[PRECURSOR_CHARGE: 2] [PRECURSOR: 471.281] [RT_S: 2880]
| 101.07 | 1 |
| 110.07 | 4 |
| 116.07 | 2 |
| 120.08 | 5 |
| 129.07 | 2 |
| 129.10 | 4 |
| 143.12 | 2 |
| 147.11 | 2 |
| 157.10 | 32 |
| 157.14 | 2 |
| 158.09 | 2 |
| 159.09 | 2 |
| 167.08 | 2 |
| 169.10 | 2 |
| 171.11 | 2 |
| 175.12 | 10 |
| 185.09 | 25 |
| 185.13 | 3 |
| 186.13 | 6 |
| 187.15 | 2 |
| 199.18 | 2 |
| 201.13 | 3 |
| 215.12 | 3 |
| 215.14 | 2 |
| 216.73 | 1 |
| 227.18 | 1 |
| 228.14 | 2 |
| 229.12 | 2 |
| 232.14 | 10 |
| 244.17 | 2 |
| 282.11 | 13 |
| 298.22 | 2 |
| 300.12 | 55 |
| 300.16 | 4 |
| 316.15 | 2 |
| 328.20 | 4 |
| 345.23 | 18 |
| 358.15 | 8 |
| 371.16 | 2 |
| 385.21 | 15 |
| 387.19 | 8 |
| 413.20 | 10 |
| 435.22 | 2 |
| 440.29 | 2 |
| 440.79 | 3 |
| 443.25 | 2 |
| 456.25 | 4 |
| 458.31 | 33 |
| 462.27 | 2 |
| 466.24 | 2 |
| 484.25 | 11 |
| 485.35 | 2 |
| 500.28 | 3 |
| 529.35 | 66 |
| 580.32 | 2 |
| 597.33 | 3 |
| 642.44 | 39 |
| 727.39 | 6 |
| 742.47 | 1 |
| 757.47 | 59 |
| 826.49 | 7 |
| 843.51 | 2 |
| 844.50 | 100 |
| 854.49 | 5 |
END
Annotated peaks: 143.12 = int. IG-CO, 157.10 = a2+, 157.14 = int. LA-CO, 158.09 = y1-NH3+, 167.08 = b2-H2O+, 171.11 = int. IG, 175.12 = y1+, 185.09 = b2+, 185.13 = int. LA, 199.18 = int. II-CO, 201.13 = int. DL-CO, 215.12 = y2-NH3+, 227.18 = int. II, 229.12 = int. DL, 232.14 = y2+, 282.11 = b3-H2O+, 298.22 = int. LAI, 300.12 = b3+, 300.16 = int. DLA, 316.15 = int. SDL, 328.20 = y3-NH3+, 345.23 = y3+, 385.21 = a4+, 387.19 = int. SDLA, 413.20 = b4+, 456.25 = a5+, 458.31 = y4+, 462.27 = parent-H2O++, 466.24 = b5-H2O+, 484.25 = b5+, 529.35 = y5+, 597.33 = b6+, 642.44 = y6+, 757.47 = y7+, 826.49 = y8-H2O+, 844.50 = y8+
Possible identities:
1) PSDLAIIGR (firm)
Chemical formula: C41H72N12O13 | Calculated monoisotopic mass: 940.5342 Da | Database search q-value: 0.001 | Residues whose order the peaks leave open: none

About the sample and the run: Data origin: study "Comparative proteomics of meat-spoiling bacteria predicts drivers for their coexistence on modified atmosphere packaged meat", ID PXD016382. Recorded for this sample: material: bacterial cells; medium: meat simulation medium; time: exponential growth phase. Digestion was done with trypsin. Instrument: Q Exactive HF-X, HCD.